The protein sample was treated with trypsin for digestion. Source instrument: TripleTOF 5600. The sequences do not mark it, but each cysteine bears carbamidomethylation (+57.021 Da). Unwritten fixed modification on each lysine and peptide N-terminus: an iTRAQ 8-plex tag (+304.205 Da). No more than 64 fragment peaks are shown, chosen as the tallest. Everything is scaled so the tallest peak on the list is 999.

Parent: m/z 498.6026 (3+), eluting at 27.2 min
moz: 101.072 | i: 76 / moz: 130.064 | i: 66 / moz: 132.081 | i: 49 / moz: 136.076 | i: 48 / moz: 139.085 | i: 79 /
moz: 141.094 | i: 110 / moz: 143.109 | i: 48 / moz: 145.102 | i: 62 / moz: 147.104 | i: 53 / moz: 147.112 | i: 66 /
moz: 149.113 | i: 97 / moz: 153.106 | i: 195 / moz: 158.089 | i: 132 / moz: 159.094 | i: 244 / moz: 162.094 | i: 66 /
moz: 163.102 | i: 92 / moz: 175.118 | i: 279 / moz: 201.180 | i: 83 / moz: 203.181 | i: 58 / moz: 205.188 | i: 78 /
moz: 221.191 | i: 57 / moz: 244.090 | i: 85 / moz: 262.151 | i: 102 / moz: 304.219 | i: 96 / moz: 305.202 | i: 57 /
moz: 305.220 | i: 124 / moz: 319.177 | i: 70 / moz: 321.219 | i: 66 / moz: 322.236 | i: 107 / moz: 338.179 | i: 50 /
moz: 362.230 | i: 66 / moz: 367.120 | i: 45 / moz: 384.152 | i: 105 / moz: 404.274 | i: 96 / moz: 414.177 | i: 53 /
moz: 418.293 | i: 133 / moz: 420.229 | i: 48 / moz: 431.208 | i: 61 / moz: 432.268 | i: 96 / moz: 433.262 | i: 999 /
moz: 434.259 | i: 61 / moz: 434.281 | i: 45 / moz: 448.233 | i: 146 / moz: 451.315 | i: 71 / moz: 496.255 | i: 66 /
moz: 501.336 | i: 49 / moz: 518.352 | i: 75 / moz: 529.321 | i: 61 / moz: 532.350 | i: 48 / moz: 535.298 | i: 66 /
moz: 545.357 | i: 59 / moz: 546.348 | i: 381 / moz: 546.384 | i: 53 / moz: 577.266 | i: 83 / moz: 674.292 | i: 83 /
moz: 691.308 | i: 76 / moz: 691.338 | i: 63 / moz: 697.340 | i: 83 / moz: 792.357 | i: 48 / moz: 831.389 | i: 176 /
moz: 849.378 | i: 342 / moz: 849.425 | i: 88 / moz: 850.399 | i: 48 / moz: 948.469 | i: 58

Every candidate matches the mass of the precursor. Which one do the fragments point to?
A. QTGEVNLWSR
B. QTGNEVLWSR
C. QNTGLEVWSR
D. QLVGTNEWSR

(D)
b and y ions matched to peaks: 4 for A, 3 for B, 3 for C and 8 for D.

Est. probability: 99%
Interpreted peaks: b1 = 433.262 | b2 = 546.348 | y7 = 849.378 | y1 = 175.118 | W immonium = 159.094 | y3 = 448.233 | y1-NH3 = 158.089 | y2 = 262.151 | y4 = 577.266 | y5-NH3 = 674.292 | y5 = 691.308 | Q immonium = 101.072 | a2 = 518.352 | y3-NH3 = 431.208 | b2-NH3 = 529.321 | y6 = 792.357